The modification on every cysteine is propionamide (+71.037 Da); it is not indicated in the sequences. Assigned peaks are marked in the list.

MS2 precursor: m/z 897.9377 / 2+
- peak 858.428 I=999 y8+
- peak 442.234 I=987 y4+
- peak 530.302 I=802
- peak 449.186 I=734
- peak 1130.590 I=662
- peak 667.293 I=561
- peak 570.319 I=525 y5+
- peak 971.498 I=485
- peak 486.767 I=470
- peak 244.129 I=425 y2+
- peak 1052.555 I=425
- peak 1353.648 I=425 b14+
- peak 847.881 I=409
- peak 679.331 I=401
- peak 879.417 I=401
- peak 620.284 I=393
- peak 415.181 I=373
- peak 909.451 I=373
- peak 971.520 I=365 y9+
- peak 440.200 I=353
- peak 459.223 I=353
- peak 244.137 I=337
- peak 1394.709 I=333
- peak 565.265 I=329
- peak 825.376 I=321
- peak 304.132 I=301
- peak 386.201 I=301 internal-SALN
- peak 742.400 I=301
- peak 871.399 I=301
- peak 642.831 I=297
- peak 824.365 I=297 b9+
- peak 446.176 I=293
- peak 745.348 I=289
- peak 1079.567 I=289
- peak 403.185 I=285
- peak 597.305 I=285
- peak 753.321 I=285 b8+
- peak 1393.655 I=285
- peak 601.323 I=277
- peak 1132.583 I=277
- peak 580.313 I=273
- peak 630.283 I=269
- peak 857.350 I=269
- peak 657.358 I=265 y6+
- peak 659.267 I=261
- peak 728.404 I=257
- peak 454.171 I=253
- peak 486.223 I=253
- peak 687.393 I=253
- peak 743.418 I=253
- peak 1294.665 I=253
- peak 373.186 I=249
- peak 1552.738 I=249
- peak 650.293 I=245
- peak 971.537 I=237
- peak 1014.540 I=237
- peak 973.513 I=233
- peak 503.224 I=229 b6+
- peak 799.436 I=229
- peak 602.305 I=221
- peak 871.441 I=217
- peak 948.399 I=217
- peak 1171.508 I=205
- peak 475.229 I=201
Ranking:
  GAMAATYSALNSSKPTPQ, probability 75%
  something else, probability 25%

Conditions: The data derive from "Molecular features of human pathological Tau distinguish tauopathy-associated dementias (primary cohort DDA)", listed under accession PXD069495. Taxonomy: Homo sapiens. Sample details: material: cerebral cortex; clinical group: Alzheimer disease; extract: sarkosyl-insoluble fraction. The digestion used trypsin. Acquired on timsTOF Pro.